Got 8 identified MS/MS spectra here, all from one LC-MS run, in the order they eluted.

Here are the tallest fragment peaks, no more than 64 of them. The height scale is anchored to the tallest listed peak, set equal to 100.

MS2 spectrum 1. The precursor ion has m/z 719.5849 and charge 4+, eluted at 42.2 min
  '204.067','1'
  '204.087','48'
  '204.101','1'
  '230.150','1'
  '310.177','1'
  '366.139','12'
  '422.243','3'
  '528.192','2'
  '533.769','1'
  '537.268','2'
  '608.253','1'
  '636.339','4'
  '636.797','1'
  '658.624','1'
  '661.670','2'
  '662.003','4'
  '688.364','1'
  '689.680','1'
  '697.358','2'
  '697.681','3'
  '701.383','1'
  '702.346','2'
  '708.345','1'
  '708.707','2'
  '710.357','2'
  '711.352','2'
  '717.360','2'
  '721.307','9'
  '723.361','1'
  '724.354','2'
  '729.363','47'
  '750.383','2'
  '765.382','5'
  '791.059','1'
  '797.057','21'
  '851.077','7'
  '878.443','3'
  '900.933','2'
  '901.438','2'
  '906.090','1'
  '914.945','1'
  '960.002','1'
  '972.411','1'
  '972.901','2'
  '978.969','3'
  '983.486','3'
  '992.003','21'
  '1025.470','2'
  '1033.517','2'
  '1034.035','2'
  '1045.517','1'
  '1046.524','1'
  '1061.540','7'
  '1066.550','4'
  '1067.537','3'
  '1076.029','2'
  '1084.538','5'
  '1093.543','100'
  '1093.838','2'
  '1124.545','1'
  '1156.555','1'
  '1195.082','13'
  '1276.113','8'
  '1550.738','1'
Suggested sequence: TKETN[+892.3172]ETLSTLEVDM[+15.9949]KK (confidence 0.90)
Mods: an N-glycan of composition HexNAc2Hex3 on N5 and oxidation on M15
Chemical formula: C116H199N23O58S
Precursor mass error: +1.9 ppm
Explained intensity: 77%
Protein's organism: Pristionchus pacificus
Interpreted peaks:
m/z 204.087: ox HexNAc
m/z 230.150: b2
m/z 366.139: ox HexHexNAc
m/z 422.243: y3
m/z 528.192: ox Hex2HexNAc
m/z 537.268: y4
m/z 636.339: y5
m/z 661.670: Y0(3+)
m/z 662.003: Y0(3+) 13C
m/z 701.383: y6-CH4SO
m/z 729.363: Y1(3+)
m/z 765.382: y6
m/z 797.057: Y2(3+)
m/z 851.077: Y3(3+)
m/z 992.003: Y0(2+)
m/z 1066.550: y9
m/z 1093.543: Y1(2+)
m/z 1195.082: Y2(2+)
m/z 1276.113: Y3(2+)

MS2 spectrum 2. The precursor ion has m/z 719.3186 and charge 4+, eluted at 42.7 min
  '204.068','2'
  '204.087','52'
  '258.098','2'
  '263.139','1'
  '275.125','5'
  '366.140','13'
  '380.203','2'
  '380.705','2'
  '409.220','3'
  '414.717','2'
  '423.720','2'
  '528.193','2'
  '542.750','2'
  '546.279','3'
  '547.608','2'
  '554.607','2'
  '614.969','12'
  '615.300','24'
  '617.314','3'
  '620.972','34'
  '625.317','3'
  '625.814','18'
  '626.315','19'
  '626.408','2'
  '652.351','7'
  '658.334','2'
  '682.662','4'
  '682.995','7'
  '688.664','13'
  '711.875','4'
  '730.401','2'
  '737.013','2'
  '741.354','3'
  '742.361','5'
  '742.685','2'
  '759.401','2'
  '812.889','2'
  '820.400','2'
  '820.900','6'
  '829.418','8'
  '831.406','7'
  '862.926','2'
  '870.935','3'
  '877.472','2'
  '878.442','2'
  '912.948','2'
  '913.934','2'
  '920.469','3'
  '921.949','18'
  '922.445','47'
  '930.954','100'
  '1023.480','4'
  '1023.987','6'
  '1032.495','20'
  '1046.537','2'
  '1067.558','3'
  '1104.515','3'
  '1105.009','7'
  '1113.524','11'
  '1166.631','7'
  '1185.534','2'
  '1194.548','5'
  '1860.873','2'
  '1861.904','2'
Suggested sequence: QAHN[+1216.4229]TTQFLAHYAR (confidence 0.90)
Mods: an N-glycan of composition HexNAc2Hex5 on N4
Chemical formula: C119H184N26O56
Precursor mass error: +3.6 ppm
Explained intensity: 52%
Protein's organism: Pristionchus pacificus
Interpreted peaks:
m/z 204.087: ox HexNAc
m/z 366.140: ox HexHexNAc
m/z 409.220: y3
m/z 528.193: ox Hex2HexNAc
m/z 546.279: y4
m/z 617.314: y5
m/z 620.972: Y1(3+)
m/z 625.317: b11(2+)
m/z 688.664: Y2(3+)
m/z 730.401: y6
m/z 742.361: b13(2+)
m/z 742.685: Y3(3+)
m/z 829.418: Y0(2+)
m/z 877.472: y7
m/z 930.954: Y1(2+)
m/z 1032.495: Y2(2+)
m/z 1113.524: Y3(2+)
m/z 1194.548: Y4(2+)
m/z 1860.873: Y1

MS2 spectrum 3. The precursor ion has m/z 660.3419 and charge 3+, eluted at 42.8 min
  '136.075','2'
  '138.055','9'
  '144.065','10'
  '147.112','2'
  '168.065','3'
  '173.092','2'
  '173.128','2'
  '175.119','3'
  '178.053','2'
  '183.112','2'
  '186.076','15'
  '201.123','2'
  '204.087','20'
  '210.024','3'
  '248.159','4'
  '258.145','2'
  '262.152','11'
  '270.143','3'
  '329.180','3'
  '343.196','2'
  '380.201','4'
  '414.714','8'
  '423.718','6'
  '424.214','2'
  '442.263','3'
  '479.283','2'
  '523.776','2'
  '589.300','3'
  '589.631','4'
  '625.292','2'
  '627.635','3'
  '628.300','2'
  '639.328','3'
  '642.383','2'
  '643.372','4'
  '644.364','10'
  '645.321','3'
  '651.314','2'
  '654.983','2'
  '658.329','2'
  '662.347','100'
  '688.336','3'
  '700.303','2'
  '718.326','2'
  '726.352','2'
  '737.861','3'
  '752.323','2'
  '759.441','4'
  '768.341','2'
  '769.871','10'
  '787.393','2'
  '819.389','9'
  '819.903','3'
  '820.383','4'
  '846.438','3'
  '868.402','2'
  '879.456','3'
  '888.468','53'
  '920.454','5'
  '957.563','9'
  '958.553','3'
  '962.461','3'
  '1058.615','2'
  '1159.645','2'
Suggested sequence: KEEETTTPTPTVTITK and O-linked sugar of composition HexNAc1 (+203.079 Da), position not fixed by the fragments (confidence 0.90)
Interpreted peaks:
m/z 138.055: ox HexNAc fragment
m/z 144.065: ox HexNAc fragment
m/z 147.112: y1
m/z 168.065: ox HexNAc-2H2O
m/z 186.076: ox HexNAc-H2O
m/z 204.087: ox HexNAc
m/z 248.159: y2
m/z 258.145: b2
m/z 479.283: y9(2+)
m/z 718.326: b6
m/z 888.468: Y0(2+)
m/z 957.563: y9
m/z 1058.615: y10
m/z 1159.645: y11

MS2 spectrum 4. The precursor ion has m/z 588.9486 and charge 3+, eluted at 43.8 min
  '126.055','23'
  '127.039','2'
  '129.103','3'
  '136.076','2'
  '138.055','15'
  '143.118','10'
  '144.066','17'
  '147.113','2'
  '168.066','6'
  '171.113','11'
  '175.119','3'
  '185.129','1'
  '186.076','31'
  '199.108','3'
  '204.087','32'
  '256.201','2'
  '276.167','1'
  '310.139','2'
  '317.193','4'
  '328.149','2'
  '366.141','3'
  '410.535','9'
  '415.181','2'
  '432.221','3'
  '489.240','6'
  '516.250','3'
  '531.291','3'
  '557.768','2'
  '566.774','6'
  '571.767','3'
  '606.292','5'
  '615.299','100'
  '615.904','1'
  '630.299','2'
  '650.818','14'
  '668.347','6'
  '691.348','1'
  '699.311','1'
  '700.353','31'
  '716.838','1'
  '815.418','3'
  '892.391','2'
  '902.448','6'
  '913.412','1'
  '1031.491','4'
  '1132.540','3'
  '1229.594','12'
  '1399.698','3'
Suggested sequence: VAPTESFHVDAAR plus O-linked sugar of composition HexNAc1Hex1 (+365.132 Da), site not determined (confidence 0.90)
Interpreted peaks:
m/z 138.055: ox HexNAc fragment
m/z 143.118: a2
m/z 144.066: ox HexNAc fragment
m/z 168.066: ox HexNAc-2H2O
m/z 171.113: b2
m/z 175.119: y1
m/z 186.076: ox HexNAc-H2O
m/z 199.108: int(PT)
m/z 204.087: ox HexNAc
m/z 310.139: int(PTE-H2O)
m/z 317.193: y3
m/z 328.149: int(PTE)
m/z 366.141: ox HexHexNAc
m/z 410.535: y11(3+)
m/z 415.181: int(PTES)
m/z 432.221: y4
m/z 516.250: y9(2+)
m/z 531.291: y5
m/z 557.768: y10-H2O(2+)
m/z 566.774: y10(2+)
m/z 606.292: y11-H2O(2+)
m/z 615.299: y11(2+)
m/z 650.818: y12(2+)
m/z 668.347: y6
m/z 699.311: int(PTESFH)
m/z 700.353: Y0(2+)
m/z 815.418: y7
m/z 902.448: y8
m/z 1031.491: y9
m/z 1132.540: y10
m/z 1229.594: y11
m/z 1399.698: Y0

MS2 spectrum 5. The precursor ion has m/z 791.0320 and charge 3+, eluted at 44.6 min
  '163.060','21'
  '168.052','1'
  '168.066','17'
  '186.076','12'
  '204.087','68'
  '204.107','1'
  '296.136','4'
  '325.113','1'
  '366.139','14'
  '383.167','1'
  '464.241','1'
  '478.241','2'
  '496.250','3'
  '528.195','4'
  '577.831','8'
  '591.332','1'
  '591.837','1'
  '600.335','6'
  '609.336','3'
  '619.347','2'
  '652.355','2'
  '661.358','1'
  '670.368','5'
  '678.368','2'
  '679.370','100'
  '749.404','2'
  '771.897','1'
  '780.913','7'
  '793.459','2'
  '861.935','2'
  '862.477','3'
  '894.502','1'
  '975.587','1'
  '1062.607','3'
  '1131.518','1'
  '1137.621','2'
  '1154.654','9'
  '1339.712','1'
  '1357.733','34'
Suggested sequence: SAHSILALTN[+1216.4229]K (confidence 0.90)
Mods: an N-glycan of composition HexNAc2Hex5 on N10
Chemical formula: C96H163N17O51
Precursor mass error: +2.4 ppm
Explained intensity: 83%
Protein's organism: Pristionchus pacificus
Interpreted peaks:
m/z 168.066: ox HexNAc-2H2O
m/z 186.076: ox HexNAc-H2O
m/z 204.087: ox HexNAc
m/z 296.136: b3
m/z 366.139: ox HexHexNAc
m/z 383.167: b4
m/z 478.241: b5-H2O
m/z 496.250: b5
m/z 528.195: ox Hex2HexNAc
m/z 577.831: Y0(2+)
m/z 591.332: b6-H2O
m/z 609.336: b6
m/z 679.370: Y1(2+)
m/z 780.913: Y2(2+)
m/z 793.459: b8
m/z 861.935: Y3(2+)
m/z 894.502: b9
m/z 1154.654: Y0
m/z 1357.733: Y1

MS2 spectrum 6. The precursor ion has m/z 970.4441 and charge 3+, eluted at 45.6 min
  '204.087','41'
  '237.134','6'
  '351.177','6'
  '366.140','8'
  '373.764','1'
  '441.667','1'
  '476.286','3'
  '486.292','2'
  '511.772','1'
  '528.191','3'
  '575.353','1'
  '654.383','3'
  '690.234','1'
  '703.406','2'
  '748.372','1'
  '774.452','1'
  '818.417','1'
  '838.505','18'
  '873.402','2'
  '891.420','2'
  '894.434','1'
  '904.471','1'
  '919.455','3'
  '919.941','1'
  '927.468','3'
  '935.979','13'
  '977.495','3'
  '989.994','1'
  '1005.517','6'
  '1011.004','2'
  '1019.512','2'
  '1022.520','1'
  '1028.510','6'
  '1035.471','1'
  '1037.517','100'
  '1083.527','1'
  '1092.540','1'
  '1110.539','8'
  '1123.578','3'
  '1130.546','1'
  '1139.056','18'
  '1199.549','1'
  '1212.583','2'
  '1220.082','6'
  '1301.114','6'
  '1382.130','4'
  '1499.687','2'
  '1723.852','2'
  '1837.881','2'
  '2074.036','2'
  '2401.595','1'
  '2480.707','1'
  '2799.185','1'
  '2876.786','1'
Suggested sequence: VHNPSN[+1038.3751]VTM[+15.9949]TAQVTLSR (confidence 0.90)
Mods: an N-glycan of composition HexNAc2Hex3Fuc1 on N6 and oxidation on M9
Chemical formula: C117H197N27O56S
Precursor mass error: -0.5 ppm
Explained intensity: 76%
Protein's organism: Pristionchus pacificus
Interpreted peaks:
m/z 204.087: ox HexNAc
m/z 237.134: b2
m/z 351.177: b3
m/z 366.140: ox HexHexNAc
m/z 476.286: y4
m/z 511.772: y9(2+)
m/z 528.191: ox Hex2HexNAc
m/z 575.353: y5
m/z 703.406: y6
m/z 748.372: b7
m/z 774.452: y7
m/z 935.979: Y0(2+)
m/z 1005.517: y9-NH3
m/z 1022.520: y9
m/z 1037.517: Y1(2+)
m/z 1110.539: Y1+Fuc(2+)
m/z 1123.578: y10
m/z 1139.056: Y2(2+)
m/z 1220.082: Y3(2+)
m/z 1301.114: Y4(2+)
m/z 1382.130: Y5(2+)
m/z 2074.036: Y1

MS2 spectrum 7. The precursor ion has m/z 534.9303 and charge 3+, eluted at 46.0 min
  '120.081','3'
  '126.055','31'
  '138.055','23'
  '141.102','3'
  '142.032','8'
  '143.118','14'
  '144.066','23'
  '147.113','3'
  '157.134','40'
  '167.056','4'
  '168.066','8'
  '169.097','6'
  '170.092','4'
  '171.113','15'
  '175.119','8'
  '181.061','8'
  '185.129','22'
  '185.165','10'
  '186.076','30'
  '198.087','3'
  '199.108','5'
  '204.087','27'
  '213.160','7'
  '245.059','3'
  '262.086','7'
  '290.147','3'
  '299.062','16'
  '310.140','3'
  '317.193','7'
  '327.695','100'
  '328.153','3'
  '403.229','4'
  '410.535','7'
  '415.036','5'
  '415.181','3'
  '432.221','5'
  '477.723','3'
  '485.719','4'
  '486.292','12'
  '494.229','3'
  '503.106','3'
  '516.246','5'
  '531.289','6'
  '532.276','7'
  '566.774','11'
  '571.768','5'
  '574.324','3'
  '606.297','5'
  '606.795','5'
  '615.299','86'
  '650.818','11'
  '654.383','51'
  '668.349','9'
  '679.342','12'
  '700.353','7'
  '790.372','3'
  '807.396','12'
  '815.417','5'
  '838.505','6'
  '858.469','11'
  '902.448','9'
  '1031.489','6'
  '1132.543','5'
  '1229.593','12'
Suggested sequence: VAPTESFHVDAAR with O-linked sugar of composition HexNAc1 (+203.079 Da); the site is not settled (confidence 0.90)
Interpreted peaks:
m/z 120.081: Imm-F
m/z 138.055: ox HexNAc fragment
m/z 141.102: int(AP-CO)
m/z 143.118: a2
m/z 144.066: ox HexNAc fragment
m/z 168.066: ox HexNAc-2H2O
m/z 169.097: int(AP)
m/z 171.113: b2
m/z 175.119: y1
m/z 186.076: ox HexNAc-H2O
m/z 199.108: int(PT)
m/z 204.087: ox HexNAc
m/z 310.140: int(PTE-H2O)
m/z 317.193: y3
m/z 328.153: int(PTE)
m/z 410.535: y11(3+)
m/z 415.181: int(PTES)
m/z 432.221: y4
m/z 516.246: y9(2+)
m/z 531.289: y5
m/z 566.774: y10(2+)
m/z 606.297: y11-H2O(2+)
m/z 606.795: y11-H2O(2+) 13C
m/z 615.299: y11(2+)
m/z 650.818: y12(2+)
m/z 668.349: y6
m/z 700.353: Y0(2+)
m/z 815.417: y7
m/z 902.448: y8
m/z 1031.489: y9
m/z 1132.543: y10
m/z 1229.593: y11

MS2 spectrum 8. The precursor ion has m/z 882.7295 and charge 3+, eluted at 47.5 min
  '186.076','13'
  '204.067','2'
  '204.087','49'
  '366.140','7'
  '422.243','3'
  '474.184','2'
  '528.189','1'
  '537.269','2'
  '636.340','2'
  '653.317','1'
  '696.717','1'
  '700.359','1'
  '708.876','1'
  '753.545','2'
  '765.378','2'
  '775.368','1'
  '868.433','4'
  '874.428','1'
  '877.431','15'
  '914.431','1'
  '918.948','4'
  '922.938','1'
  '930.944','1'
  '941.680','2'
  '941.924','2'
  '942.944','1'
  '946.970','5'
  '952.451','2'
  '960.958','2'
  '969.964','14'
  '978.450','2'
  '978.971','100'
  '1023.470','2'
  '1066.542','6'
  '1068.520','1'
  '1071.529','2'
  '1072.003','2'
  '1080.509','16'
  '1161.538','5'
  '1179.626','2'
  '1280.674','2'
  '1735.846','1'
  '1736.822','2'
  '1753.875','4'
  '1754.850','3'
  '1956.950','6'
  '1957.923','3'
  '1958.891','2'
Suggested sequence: ETN[+892.3172]ETLSTLEVDM[+15.9949]KK (confidence 0.90)
Mods: an N-glycan of composition HexNAc2Hex3 on N3 and oxidation on M13
Chemical formula: C106H180N20O55S
Precursor mass error: +1.6 ppm
Explained intensity: 74%
Protein's organism: Pristionchus pacificus
Interpreted peaks:
m/z 186.076: ox HexNAc-H2O
m/z 204.087: ox HexNAc
m/z 366.140: ox HexHexNAc
m/z 422.243: y3
m/z 474.184: b4
m/z 528.189: ox Hex2HexNAc
m/z 537.269: y4
m/z 636.340: y5
m/z 765.378: y6
m/z 877.431: Y0(2+)
m/z 978.971: Y1(2+)
m/z 1066.542: y9
m/z 1080.509: Y2(2+)
m/z 1161.538: Y3(2+)
m/z 1179.626: y10
m/z 1280.674: y11

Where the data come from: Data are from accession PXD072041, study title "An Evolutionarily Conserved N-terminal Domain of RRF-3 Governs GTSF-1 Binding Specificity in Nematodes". Organisms in this study: Caenorhabditis briggsae and Pristionchus pacificus. Conditions of this sample: material: whole animals (gravid adults); genotype: wild type; treatment: IgG control (rabbit IgG); time: adult; extract: immunoprecipitation. Proteins were proteolysed with trypsin. The peptide ions were fragmented by HCD; the mass spectrometer was Q Exactive Plus.